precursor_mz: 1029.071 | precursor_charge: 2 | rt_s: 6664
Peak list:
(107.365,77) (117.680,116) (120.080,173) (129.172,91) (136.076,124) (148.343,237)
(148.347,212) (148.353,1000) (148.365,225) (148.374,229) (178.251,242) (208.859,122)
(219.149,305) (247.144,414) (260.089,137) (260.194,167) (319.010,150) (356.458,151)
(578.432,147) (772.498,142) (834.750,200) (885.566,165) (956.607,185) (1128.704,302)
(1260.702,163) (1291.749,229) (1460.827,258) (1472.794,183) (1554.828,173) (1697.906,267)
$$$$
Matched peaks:
Imm-F	120.080
Imm-Y	136.076
a2	219.149
b2	247.144
y2	260.194
y7	772.498
y8	885.566
y9	956.607
y11	1128.704
y12	1291.749
y16	1697.906
Potential peptides:
#1 FVLSGDFYTAAILANTIIK (confidence 0.90)
Chemical formula: C98H153N21O27 | Theoretical neutral mass: 2056.1245 Da | Intensity explained: 38% | Bonds covered: 8 of 18

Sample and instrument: Sample details: organism: Saccharomyces cerevisiae. Digestion of the proteins employed trypsin. Fragmentation method: HCD.